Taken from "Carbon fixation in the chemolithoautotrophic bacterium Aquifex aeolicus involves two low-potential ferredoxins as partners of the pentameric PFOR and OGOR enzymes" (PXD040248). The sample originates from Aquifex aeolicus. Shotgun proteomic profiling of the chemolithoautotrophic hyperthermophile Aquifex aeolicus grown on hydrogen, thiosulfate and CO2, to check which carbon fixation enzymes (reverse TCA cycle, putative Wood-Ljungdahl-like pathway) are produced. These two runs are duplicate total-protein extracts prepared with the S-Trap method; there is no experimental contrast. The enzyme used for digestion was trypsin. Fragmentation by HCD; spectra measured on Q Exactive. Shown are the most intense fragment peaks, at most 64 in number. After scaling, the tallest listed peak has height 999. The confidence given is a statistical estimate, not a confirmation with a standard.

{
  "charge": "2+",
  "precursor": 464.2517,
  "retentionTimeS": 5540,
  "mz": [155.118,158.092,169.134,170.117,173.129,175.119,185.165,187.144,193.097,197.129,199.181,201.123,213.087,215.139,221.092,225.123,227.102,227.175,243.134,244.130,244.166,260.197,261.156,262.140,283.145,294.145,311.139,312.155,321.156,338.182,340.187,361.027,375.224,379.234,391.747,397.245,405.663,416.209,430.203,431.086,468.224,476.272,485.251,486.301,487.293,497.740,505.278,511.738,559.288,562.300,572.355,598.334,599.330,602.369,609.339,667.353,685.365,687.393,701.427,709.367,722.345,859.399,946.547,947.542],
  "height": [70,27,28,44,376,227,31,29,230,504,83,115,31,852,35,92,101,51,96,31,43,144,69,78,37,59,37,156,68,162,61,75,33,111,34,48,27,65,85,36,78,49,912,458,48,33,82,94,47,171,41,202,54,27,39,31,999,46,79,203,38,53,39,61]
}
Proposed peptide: EISIFYR (99%)
Mods: none
Elemental formula: C44H66N10O12
Monoisotopic mass: 926.4862 Da
Precursor mass error: +2.9 ppm
Intensity explained: 53%
Backbone bonds with an ion: 5 of 6
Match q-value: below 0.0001
Protein: CRISPR associated protein Cas6 C-terminal domain-containing protein (aq_173, O66560)
Protein's organism: Aquifex aeolicus
Precursor neutral mass: 926.489 Da
Ion assignments:
- 685.365: y5
- 485.251: y3
- 215.139: a2
- 173.129: internal IS-CO
- 175.119: y1
- 598.334: y4
- 338.182: y2
- 312.155: b3-H2O
- 201.123: internal IS
- 243.134: b2
- 225.123: b2-H2O
- 468.224: y3-NH3
- 321.156: y2-NH3
- 311.139: internal FY
- 283.145: internal FY-CO
- 667.353: y5-H2O
- 158.092: y1-NH3